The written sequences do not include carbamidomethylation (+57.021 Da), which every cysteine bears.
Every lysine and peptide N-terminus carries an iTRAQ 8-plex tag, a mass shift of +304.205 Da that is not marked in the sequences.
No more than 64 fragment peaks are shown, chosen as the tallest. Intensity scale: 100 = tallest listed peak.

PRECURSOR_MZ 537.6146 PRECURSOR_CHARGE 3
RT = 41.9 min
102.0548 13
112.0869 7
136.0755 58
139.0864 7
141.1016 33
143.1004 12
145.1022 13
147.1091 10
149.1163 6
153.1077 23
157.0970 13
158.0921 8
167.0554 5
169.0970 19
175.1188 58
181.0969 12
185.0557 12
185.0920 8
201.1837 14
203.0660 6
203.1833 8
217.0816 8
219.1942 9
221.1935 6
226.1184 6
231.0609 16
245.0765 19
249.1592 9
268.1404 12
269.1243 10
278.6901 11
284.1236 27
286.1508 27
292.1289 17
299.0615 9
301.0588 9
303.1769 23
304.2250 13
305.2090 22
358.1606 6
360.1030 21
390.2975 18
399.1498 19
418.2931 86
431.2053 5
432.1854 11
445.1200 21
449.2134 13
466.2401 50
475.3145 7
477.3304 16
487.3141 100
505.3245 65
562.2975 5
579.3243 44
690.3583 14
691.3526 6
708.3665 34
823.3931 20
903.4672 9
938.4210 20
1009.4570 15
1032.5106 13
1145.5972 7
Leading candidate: LSPADDELYQR
Probability: 99%
Molecular formula: C63[13C]7H111N18[15N]O24; Error: -2.2 ppm; Bond coverage: 10 of 10; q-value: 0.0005; Neutral mass: 1609.822 Da
Assigned peaks: 175.1188 [y1], 303.1769 [y2], 466.2401 [y3], 579.3243 [y4], 708.3665 [y5], 823.3931 [y6], 938.4210 [y7], 1009.4570 [y8], 418.2931 [b1], 505.3245 [b2], 903.4672 [b6], 1032.5106 [b7], 1145.5972 [b8], 158.0921 [y1-NH3], 286.1508 [y2-NH3], 449.2134 [y3-NH3], 562.2975 [y4-NH3], 690.3583 [y5-H2O], 487.3141 [b2-H2O], 390.2975 [a1], 477.3304 [a2], 141.1016 [PA-CO internal], 157.0970 [SP-CO internal], 169.0970 [PA internal], 185.0920 [SP internal], 203.0660 [DD-CO internal], 217.0816 [DE-CO internal], 231.0609 [DD internal], 245.0765 [DE internal], 284.1236 [PAD internal], 292.1289 [YQ internal], 358.1606 [DEL internal], 360.1030 [DDE internal], 399.1498 [PADD internal], 102.0548 [Imm-E], 112.0869 [Imm-R-NH3], 136.0755 [Imm-Y], 305.2090 [cleaved tag], 691.3526 [y5-H2O M+1]

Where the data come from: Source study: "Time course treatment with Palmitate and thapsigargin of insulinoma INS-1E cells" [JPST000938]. Species sampled: Rattus rattus. The sample: material: INS-1E insulinoma cells; strain: INS-1E. Proteins were digested with trypsin. Run on LTQ Orbitrap Velos, fragmented with HCD.